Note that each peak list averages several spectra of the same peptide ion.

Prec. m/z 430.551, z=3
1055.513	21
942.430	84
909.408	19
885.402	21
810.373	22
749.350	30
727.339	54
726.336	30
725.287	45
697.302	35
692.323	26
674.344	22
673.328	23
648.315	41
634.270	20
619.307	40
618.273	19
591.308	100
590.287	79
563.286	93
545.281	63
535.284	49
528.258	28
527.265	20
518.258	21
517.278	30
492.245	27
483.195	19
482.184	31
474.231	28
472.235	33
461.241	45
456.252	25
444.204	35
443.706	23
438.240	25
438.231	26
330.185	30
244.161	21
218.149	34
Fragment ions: y2 +AK (218.149), y4 +GW (461.241), y5 +E (590.287), y6 +H (727.339), y8 +SA (885.402), y9 +G (942.430), y10 +L (1055.513), y10^2 (528.258), b5 (492.245), b6 +A (563.286), b9^2 +HEG (443.706), b3-H2O (330.185), b5-H2O (474.231), b6-H2O (545.281), a6 (535.284)
Best match: HPLGSAHEGWAK
Chance of being right: 99%
Modifications: none
Chemical formula: C58H84N18O16
Bonds covered: 9 of 11

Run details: Sample origin: Zea mays. Method used for fragmentation: CID.